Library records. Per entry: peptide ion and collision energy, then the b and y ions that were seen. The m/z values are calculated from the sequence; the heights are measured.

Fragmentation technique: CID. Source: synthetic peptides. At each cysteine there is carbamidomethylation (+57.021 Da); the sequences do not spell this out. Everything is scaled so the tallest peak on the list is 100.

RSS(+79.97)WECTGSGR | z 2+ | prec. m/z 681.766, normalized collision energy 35
    232.140 [3%] "y2"
    239.124 [4%] "y5++"
    244.140 [28%] "b2"
    319.172 [5%] "y3"
    376.194 [17%] "y4"
    411.139 [4%] "b3"
    476.701 [1%] "y8++"
    477.242 [24%] "y5"
    494.173 [1%] "b7++"
    522.684 [2%] "b8++"
    560.200 [2%] "y9++"
    566.200 [4%] "b9++"
    594.711 [3%] "b10++"
    597.218 [5%] "b4"
    603.716 [8%] "y10++"
    637.272 [70%] "y6"
    726.261 [30%] "b5"
    766.315 [39%] "y7"
    886.291 [11%] "b6"
    952.394 [100%] "y8"
    987.339 [3%] "b7"
    1044.360 [3%] "b8"
    1119.392 [36%] "y9"
    1188.414 [3%] "b10"
    1206.425 [5%] "y10"

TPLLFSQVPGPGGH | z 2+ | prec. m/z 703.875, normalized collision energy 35
    312.192 [7%] "b3"
    367.172 [7%] "y4"
    424.194 [5%] "y5"
    425.276 [10%] "b4"
    521.247 [100%] "y6"
    548.283 [2%] "y11++"
    572.344 [10%] "b5"
    604.825 [2%] "y12++"
    620.315 [21%] "y7"
    653.351 [7%] "y13++"
    659.376 [8%] "b6"
    748.374 [3%] "y8"
    787.435 [8%] "b7"
    835.406 [20%] "y9"
    886.503 [45%] "b8"
    982.474 [27%] "y10"
    983.556 [13%] "b9"
    1040.578 [3%] "b10"
    1095.558 [6%] "y11"
    1208.642 [1%] "y12"

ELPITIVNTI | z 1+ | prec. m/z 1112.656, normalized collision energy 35
    347.193 [2%] "y3"
    446.261 [1%] "y4"
    453.271 [4%] "b4"
    554.318 [10%] "b5"
    559.345 [4%] "y5"
    660.393 [20%] "y6"
    667.403 [40%] "b6"
    766.471 [63%] "b7"
    870.529 [72%] "y8"
    880.514 [27%] "b8"
    981.562 [100%] "b9"

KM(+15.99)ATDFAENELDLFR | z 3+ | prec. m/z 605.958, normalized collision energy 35
    175.119 [4%] "y1"
    322.187 [34%] "y2"
    332.195 [1%] "y5++"
    347.175 [2%] "b3"
    355.663 [2%] "b6++"
    391.181 [19%] "b7++"
    435.271 [35%] "y3"
    448.222 [2%] "b4"
    453.738 [23%] "y7++"
    455.702 [32%] "b8++"
    512.724 [19%] "b9++"
    518.259 [11%] "y8++"
    550.298 [100%] "y4"
    553.777 [3%] "y9++"
    563.249 [14%] "b5"
    577.245 [96%] "b10++"
    627.312 [2%] "y10++"
    633.787 [51%] "b11++"
    663.382 [98%] "y5"
    684.825 [2%] "y11++"
    691.301 [28%] "b12++"
    710.318 [19%] "b6"
    735.349 [1%] "y12++"
    747.843 [40%] "b13++"
    770.868 [2%] "y13++"
    781.355 [31%] "b7"
    792.425 [15%] "y6"
    821.377 [42%] "b14++"
    906.468 [24%] "y7"
    910.398 [23%] "b8"
    1024.440 [2%] "b9"
    1035.510 [5%] "y8"
    1153.483 [1%] "b10"

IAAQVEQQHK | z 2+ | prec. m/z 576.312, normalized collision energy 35
    185.128 [9%] "b2"
    256.166 [5%] "b3"
    284.172 [8%] "y2"
    384.224 [9%] "b4"
    412.230 [6%] "y3"
    448.733 [9%] "y7++"
    483.293 [10%] "b5"
    484.251 [100%] "y8++"
    503.259 [4%] "b9++"
    519.770 [48%] "y9++"
    540.289 [18%] "y4"
    612.335 [5%] "b6"
    669.331 [44%] "y5"
    740.394 [3%] "b7"
    768.400 [41%] "y6"
    868.452 [4%] "b8"
    896.458 [9%] "y7"
    967.496 [13%] "y8"
    1005.511 [10%] "b9"